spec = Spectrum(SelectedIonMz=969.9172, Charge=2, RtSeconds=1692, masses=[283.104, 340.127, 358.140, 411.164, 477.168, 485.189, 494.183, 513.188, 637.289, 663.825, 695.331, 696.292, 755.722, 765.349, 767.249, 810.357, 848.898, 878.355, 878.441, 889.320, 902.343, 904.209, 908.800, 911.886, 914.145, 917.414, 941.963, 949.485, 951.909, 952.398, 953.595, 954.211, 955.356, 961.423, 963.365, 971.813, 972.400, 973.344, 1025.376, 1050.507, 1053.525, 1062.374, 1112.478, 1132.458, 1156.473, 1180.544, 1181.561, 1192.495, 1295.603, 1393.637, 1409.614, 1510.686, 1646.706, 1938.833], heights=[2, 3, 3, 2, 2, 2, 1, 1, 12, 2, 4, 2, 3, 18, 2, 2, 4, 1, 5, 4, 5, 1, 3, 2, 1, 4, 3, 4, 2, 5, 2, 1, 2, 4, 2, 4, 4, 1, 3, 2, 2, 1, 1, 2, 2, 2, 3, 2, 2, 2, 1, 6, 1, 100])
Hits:
* ENNATDDETALQFDAER - near certain, 99%
Precursor mass error: -2.1 ppm; Explained intensity: 65%; Cleavages seen: 8 of 16; Source protein: TonB-dependent receptor (CCNA_01189, A0A0H3C7B9); Organism: Caulobacter vibrioides; Observed mass: 1937.820 Da; Residues whose order the peaks leave open: E1-N3, D6-E8, F13-R17
Fragment matches: b3-H2O (340.127), b3 (358.140), b4-H2O (411.164), b5-NH3 (513.188), y5 (637.289), y6 (765.349), y7 (878.441), b8 (889.320), y8 (949.485), precursor-NH3(2+) (961.423), b9-NH3 (973.344), y9 (1050.507), b11-H2O (1156.473), y12 (1409.614), y13 (1510.686), precursor (1938.833)

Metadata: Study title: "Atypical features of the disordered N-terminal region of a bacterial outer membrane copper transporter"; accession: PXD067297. Material from Caulobacter vibrioides NA1000 was analysed. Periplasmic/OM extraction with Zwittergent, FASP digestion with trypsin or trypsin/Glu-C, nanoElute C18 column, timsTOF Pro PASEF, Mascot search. Sample details: strain: NA1000; medium: PYE. Proteolytic enzyme: trypsin. The mass spectrometer used for acquisition was timsTOF Pro.